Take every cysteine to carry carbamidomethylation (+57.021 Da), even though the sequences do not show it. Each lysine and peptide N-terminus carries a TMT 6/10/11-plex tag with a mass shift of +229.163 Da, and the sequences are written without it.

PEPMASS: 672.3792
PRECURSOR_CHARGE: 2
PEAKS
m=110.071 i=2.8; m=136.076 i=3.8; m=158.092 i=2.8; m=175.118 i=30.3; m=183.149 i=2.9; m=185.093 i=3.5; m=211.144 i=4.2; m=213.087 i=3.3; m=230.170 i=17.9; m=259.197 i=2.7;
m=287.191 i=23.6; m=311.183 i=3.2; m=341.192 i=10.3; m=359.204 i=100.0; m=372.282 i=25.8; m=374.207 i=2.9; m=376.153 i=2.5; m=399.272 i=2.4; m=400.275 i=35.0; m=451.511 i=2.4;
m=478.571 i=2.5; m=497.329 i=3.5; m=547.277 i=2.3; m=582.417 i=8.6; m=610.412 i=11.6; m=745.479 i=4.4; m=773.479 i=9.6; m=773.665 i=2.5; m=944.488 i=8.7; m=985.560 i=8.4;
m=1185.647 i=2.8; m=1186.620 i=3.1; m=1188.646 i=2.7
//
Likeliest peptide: GLPLYPDPSR
Confidence: confident
Monoisotopic mass: 1342.7448 Da | Precursor error: -0.7 ppm | Cleavages seen: 7 of 9 | Neutral mass: 1342.744 Da
Peak annotations: {"136.076": "imm. Y", "158.092": "y1-NH3", "175.118": "y1", "183.149": "internal-LP-CO", "185.093": "internal-PS", "211.144": "internal-LP", "213.087": "internal-PD", "230.170": "tag ion", "259.197": "a1", "287.191": "b1", "341.192": "y3-H2O", "359.204": "y3", "372.282": "a2", "374.207": "internal-PLY", "376.153": "internal-YPD", "400.275": "b2", "497.329": "b3", "582.417": "a4", "610.412": "b4", "745.479": "a5", "773.479": "b5", "944.488": "y8", "985.560": "b7"}

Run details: Organism(s): Homo sapiens. The sample: material: lysate mix of HEK293, K-562, HepG2 cells and placenta; method: kinobeads pull-down, TMT labelled. The proteins underwent trypsin digestion.